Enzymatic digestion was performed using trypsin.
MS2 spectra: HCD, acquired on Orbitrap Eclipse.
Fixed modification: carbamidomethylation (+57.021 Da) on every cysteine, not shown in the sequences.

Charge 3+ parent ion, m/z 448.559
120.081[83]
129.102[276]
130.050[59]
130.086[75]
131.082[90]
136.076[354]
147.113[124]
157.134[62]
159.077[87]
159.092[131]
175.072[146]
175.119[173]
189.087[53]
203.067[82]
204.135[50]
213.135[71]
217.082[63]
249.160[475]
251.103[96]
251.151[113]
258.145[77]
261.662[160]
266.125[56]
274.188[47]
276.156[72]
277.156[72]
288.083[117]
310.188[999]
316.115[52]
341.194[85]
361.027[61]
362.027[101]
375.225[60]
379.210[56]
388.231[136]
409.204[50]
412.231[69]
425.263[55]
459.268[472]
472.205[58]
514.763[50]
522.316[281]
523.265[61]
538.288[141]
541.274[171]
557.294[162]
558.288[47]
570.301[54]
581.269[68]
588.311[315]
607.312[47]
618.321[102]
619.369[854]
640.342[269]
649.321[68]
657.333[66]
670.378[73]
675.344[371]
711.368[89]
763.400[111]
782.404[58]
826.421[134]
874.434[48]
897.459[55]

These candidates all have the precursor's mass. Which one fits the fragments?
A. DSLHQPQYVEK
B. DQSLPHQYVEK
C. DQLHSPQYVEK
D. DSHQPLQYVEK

Answer: A (DSLHQPQYVEK). Tally of matched b and y ions: 8 for A, 4 for B, 6 for C and 5 for D.

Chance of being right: 99%
Labelled peaks: 136.076 = immonium Y; 129.102 = y1-H2O; 175.072 = a2; 538.288 = y4; 147.113 = y1; 763.400 = y6; 203.067 = b2; 258.145 = y2-H2O; 130.086 = y1-NH3; 276.156 = y2; 581.269 = b5; 649.321 = y5-NH3; 375.225 = y3; 514.763 = y8^2; 874.434 = y7-NH3
Likely co-fragmented peptide: IKGEELSEANVR (3+, m/z 448.91): 175.119 = y1; 274.188 = y2; 388.231 = y3; 459.268 = y4; 557.294 = b5; 588.311 = y5; 670.378 = b6; 675.344 = y6